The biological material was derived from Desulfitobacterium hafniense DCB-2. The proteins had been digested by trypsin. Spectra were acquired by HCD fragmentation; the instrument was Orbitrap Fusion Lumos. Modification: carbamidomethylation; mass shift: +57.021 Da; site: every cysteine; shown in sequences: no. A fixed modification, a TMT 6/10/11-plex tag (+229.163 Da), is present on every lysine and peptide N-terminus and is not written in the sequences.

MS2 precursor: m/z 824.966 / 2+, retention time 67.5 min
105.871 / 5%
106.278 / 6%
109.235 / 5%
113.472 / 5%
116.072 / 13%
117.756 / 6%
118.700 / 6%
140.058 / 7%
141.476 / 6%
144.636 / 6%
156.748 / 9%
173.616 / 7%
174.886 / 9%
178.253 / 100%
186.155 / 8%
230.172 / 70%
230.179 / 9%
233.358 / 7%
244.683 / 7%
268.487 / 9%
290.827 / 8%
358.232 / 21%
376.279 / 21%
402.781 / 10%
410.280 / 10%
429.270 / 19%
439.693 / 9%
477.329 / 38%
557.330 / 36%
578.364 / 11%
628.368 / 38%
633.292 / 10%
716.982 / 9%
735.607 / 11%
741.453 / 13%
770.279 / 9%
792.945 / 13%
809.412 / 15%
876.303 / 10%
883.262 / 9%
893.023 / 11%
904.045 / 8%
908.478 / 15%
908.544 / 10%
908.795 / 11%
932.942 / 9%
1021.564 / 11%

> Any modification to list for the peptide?
No.

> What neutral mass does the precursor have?
Applying (m/z − 1.00728) × 2 yields 1647.917 Da.

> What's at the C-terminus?
The residue is lysine (K).

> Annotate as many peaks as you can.
376.279: y1, 477.329: y2, 809.412: y5, 908.478: y6, 1021.564: y7, 358.232: b1, 429.270: b2, 557.330: b4, 628.368: b5, 741.453: b6, 230.172: intact tag

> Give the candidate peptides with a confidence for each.
QAGAAIVCGDTK [0.99]

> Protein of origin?
Hydrogenase expression/formation protein HypE (Dhaf_3633, B8FQW3), residues 116 to 127.

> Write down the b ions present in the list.
b1, b2, b4, b5 and b6.